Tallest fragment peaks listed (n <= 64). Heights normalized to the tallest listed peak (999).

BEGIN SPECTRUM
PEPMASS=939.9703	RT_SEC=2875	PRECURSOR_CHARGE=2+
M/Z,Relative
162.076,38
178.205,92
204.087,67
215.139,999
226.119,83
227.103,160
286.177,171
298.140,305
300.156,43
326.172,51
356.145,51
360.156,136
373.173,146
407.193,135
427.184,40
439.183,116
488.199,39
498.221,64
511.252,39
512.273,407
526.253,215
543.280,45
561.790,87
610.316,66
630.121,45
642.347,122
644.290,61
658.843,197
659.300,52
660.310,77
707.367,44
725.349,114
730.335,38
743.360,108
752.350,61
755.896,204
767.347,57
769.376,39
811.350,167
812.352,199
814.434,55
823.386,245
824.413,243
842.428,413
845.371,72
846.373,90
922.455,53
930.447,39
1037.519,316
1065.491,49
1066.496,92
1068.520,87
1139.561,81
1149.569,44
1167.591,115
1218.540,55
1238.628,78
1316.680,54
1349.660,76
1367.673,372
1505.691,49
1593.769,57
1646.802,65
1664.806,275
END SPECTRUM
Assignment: EAKEADVVPEVAEPEAPV, 99%
Modified residues: none
Formula: C82H131N19O31
Intensity explained: 60%
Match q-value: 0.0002
Source protein: Uncharacterized protein (PHYPA_025714, A0A2K1IQN7)
Species: Physcomitrium patens
Neutral mass: 1877.926 Da
Residues whose order the peaks leave open: E1-D6, P9-E10, P14-E15, P17-V18
Peak annotations: 215.139 -> y_2; 227.103 -> int(PE); 286.177 -> y_3; 298.140 -> int(AEP); 300.156 -> int(EVA); 326.172 -> int(VPE); 356.145 -> int(EPE); 427.184 -> int(AEPE); 511.252 -> b_5-H2O; 512.273 -> y_5; 526.253 -> b_10-NH3^2; 644.290 -> b_6; 725.349 -> b_7-H2O; 743.360 -> b_7; 814.434 -> a_8; 824.413 -> b_8-H2O; 842.428 -> b_8; 922.455 -> b_9-NH3; 1037.519 -> y_10; 1068.520 -> b_10; 1167.591 -> b_11; 1238.628 -> b_12; 1349.660 -> b_13-H2O; 1367.673 -> b_13; 1593.769 -> b_15; 1646.802 -> b_16-H2O; 1664.806 -> b_16

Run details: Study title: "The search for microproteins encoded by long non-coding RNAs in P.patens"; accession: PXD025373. The sample analysed here came from Physcomitrium patens. Endogenous peptide extraction as described previously; LC-MS/MS on a Q Exactive HF. The sample: material: gametophore; extract: endogenous peptides. These peptides were analyzed without prior protease digestion. Recorded with HCD fragmentation (instrument: Q Exactive HF).